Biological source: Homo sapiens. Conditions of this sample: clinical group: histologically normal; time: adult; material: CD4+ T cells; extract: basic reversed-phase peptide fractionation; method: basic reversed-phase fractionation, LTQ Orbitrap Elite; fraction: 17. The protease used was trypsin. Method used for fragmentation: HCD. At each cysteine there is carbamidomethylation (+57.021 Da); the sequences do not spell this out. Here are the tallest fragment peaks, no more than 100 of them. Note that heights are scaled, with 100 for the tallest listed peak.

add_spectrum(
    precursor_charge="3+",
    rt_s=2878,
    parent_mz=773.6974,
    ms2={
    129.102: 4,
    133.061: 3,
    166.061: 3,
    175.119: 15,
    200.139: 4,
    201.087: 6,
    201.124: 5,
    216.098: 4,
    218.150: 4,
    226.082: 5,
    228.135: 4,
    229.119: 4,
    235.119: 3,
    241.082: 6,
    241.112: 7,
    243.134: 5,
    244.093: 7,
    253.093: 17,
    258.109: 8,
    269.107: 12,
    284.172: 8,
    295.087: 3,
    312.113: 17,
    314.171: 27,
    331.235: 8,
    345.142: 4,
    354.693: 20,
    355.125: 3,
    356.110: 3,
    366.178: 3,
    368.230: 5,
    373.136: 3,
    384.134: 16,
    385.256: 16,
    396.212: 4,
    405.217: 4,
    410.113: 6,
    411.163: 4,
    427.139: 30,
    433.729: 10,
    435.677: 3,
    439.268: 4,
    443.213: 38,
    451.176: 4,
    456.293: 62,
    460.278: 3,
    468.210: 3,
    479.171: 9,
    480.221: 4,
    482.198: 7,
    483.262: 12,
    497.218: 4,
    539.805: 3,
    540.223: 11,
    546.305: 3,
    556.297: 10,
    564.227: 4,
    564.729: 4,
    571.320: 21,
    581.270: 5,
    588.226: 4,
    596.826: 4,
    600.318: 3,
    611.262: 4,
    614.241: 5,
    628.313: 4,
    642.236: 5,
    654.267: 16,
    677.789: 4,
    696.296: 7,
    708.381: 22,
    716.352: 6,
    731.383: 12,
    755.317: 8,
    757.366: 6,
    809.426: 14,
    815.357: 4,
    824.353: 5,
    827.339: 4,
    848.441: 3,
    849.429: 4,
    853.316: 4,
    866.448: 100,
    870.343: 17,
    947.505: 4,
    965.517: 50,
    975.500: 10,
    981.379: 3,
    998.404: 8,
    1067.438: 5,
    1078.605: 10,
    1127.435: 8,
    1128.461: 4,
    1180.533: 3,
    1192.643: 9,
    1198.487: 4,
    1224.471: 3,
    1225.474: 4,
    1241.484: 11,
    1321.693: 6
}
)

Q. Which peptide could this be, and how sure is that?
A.
#1 [Carbamyl]-MHDLNTDQENLVGTHDAPIR (99%)

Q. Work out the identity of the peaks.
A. y1 175.119, internal LN-28 200.139, internal DL-28 201.124, internal NT 216.098, internal LN 228.135, internal DL 229.119, internal DQ 244.093, internal HD 253.093, internal QE 258.109, b2 312.113, internal TDQ 345.142, y6^2 354.693, internal DQE-18 355.125, internal HDL 366.178, y3-17 368.230, internal DQE 373.136, y3 385.256, y7-18^2 396.212, y7^2 405.217, internal GTHD 411.163, b3 427.139, y8^2 433.729, b7^2 435.677, y4-17 439.268, y4 456.293, internal HDLN 480.221, y9^2 483.262, y10^2 539.805, b4 540.223, b9^2 564.227, b9^2 isotope 564.729, y5 571.320, y11^2 596.826, b5 654.267, b11^2 677.789, y6 708.381, b6 755.317, y7 809.426, y8-18 848.441, y8-17 849.429, b7-17 853.316, y8 866.448, b7 870.343, y9-18 947.505, y9 965.517, b8-17 981.379, b8 998.404, y10 1078.605, b9 1127.435, y11 1192.643, b10-17 1224.471, b10-17 isotope 1225.474, b10 1241.484, y12 1321.693

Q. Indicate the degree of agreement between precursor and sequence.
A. Calc. m/z 773.6976, error -0.3 ppm.

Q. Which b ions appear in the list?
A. b2, b3, b4, b5, b6, b7, b8, b9, b10 and b11.